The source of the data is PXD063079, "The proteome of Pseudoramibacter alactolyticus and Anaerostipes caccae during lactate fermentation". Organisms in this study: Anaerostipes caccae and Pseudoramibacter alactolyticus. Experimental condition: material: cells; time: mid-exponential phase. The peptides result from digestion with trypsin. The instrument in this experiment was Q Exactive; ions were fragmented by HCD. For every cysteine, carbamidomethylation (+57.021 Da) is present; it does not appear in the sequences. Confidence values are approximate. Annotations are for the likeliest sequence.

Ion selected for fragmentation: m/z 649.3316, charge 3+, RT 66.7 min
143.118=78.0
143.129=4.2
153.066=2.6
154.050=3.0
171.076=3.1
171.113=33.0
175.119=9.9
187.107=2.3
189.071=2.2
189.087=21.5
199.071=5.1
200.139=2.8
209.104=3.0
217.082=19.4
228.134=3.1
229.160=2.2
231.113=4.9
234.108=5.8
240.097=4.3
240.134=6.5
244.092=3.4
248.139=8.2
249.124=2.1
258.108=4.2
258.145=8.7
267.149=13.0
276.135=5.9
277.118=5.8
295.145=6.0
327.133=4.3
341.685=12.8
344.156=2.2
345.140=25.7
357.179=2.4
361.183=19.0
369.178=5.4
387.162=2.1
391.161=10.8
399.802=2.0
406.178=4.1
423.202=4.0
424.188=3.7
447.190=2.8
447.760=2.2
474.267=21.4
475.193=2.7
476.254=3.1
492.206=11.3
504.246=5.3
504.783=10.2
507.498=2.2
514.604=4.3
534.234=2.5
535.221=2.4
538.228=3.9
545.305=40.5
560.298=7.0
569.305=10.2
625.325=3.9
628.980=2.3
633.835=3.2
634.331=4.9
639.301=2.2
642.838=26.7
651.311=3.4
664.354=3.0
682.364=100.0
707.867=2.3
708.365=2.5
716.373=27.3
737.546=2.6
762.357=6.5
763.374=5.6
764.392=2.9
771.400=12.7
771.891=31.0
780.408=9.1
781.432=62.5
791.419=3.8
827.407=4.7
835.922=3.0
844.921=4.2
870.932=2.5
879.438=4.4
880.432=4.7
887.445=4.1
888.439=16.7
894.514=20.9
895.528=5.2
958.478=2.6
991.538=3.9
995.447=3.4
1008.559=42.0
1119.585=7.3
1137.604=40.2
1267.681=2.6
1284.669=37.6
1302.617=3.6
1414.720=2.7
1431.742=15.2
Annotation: 143.118 -> a2, 171.113 -> b2, 175.119 -> y1, 187.107 -> VS internal, 189.087 -> SE-CO internal, 199.071 -> SE-H2O internal, 200.139 -> NL-CO internal, 209.104 -> HA internal, 217.082 -> SE internal, 228.134 -> NL internal, 240.097 -> EQ-H2O internal, 240.134 -> b3-H2O, 244.092 -> EN internal, 248.139 -> QF-CO internal, 249.124 -> FE-CO internal, 258.108 -> EQ internal, 258.145 -> b3, 267.149 -> FF-CO internal, 276.135 -> QF internal, 277.118 -> FE internal, 295.145 -> FF internal, 327.133 -> SEQ-H2O internal, 341.685 -> y6²⁺, 344.156 -> y3-NH3, 345.140 -> SEQ internal, 357.179 -> ENL internal, 361.183 -> y3, 369.178 -> b4-H2O, 391.161 -> FEN internal, 406.178 -> FFE-H2O internal, 423.202 -> QFF internal, 424.188 -> FFE internal, 447.760 -> y8²⁺, 474.267 -> y4, 492.206 -> SEQF internal, 504.246 -> FENL internal, 504.783 -> y9²⁺, 538.228 -> FFEN internal, 545.305 -> y5, 560.298 -> y10-H2O²⁺, 569.305 -> y10²⁺, 633.835 -> y11-H2O²⁺, 634.331 -> y11-NH3²⁺, 642.838 -> y11²⁺, 664.354 -> y6-H2O, 682.364 -> y6, 716.373 -> y12²⁺, 771.400 -> y13-H2O²⁺, 771.891 -> y13-NH3²⁺, 780.408 -> y13²⁺, 781.432 -> y7, 835.922 -> y14-H2O²⁺, 844.921 -> y14²⁺, 879.438 -> y15-H2O²⁺, 888.439 -> y15²⁺, 894.514 -> y8, 991.538 -> y9-NH3, 1008.559 -> y9, 1119.585 -> y10-H2O, 1137.604 -> y10, 1284.669 -> y11, 1414.720 -> y12-NH3, 1431.742 -> y12
Putative peptide: AVSEQFFENLVHALGER (99%)
Molecular formula: C87H132N24O27; Calculated monoisotopic mass: 1944.9694 Da; Error: +1.8 ppm; Cleavages seen: 14 of 16; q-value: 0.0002; Source protein: Metallo-beta-lactamase domain protein (ANACAC_01512, B0MD69); Location: 55-71; Protein's organism: Anaerostipes caccae; Observed mass: 1944.973 Da